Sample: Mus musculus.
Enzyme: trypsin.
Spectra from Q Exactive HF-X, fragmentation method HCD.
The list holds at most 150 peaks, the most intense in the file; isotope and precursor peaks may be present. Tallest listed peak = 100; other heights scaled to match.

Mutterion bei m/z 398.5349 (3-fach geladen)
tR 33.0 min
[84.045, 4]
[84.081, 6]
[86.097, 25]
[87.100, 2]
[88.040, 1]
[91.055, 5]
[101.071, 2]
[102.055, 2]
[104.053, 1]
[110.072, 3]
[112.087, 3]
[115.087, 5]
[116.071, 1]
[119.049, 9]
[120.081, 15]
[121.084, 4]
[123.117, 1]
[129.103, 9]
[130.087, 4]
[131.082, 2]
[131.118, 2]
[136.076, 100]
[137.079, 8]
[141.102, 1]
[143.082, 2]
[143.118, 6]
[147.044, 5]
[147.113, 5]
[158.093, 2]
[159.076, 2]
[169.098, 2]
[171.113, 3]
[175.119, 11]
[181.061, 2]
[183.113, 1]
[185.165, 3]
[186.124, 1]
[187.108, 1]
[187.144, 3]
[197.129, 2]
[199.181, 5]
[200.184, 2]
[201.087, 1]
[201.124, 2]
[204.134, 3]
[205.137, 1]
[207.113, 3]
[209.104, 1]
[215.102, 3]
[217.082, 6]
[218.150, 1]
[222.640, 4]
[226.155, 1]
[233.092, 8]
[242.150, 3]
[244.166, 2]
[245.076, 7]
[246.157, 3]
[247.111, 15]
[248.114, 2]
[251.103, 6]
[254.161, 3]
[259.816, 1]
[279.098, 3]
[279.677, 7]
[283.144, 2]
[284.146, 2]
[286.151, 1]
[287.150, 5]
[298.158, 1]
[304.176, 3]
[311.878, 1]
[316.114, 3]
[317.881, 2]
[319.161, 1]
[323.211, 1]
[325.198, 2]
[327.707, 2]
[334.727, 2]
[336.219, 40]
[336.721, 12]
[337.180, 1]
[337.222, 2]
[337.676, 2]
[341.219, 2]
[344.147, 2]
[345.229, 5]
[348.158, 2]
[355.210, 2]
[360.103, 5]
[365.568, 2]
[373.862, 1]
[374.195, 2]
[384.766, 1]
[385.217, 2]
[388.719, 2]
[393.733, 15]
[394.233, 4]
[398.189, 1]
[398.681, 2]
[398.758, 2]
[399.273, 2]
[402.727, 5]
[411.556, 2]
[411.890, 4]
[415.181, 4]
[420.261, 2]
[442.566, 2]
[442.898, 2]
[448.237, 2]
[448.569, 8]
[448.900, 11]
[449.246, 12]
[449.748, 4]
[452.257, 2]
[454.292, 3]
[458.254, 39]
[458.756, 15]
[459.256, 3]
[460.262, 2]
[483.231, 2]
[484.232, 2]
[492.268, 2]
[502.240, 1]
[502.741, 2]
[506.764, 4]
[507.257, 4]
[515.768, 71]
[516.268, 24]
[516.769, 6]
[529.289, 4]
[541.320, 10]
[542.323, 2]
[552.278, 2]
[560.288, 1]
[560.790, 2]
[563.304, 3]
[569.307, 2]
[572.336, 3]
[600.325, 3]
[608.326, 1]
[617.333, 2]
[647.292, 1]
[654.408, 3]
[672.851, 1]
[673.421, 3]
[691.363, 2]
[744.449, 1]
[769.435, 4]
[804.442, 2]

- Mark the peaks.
  136.076 immonium Y, 515.768 y9 2+, 336.219 y6 2+, 458.254 y8 2+, 86.097 immonium L/I, 516.268 y9 2+ isotope, 458.756 y8 2+ isotope, 393.733 y7 2+, 336.721 y6 2+ isotope, 449.246 y8-H2O 2+, 175.119 y1, 541.320 y5-NH3, 137.079 immonium Y isotope, 245.076 DE internal, 279.677 y5 2+, 251.103 a2, 217.082 DE-CO internal, 516.769 y9 2+ 2nd isotope, 143.118 LG-CO internal, 360.103 DED internal, 449.748 y8-H2O 2+ isotope, 507.257 y9-NH3 2+, 415.181 EDLG internal, 506.764 y9-H2O 2+, 84.045 immonium E-H2O, 769.435 y7-NH3, 394.233 y7 2+ isotope, 279.098 b2, 171.113 LG internal, 654.408 y6-NH3, 459.256 y8 2+ 2nd isotope, 246.157 y2, 112.087 immonium R-NH3, 87.100 immonium L/I isotope, 327.707 y6-NH3 2+, 102.055 immonium E, 542.323 y5-NH3 isotope, 158.093 y1-NH3, 385.217 y7-NH3 2+, 337.222 y6 2+ 2nd isotope, 88.040 immonium D

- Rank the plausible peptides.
  #1 YDEDLGRVAR: almost certain

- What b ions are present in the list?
  b2.

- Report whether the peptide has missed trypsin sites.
  It contains 1, located after R7.

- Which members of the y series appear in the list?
  y1, y2, y5, y6, y7, y8 and y9.

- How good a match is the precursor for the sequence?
  With a calculated m/z of 398.5352, the error comes to -0.7 ppm.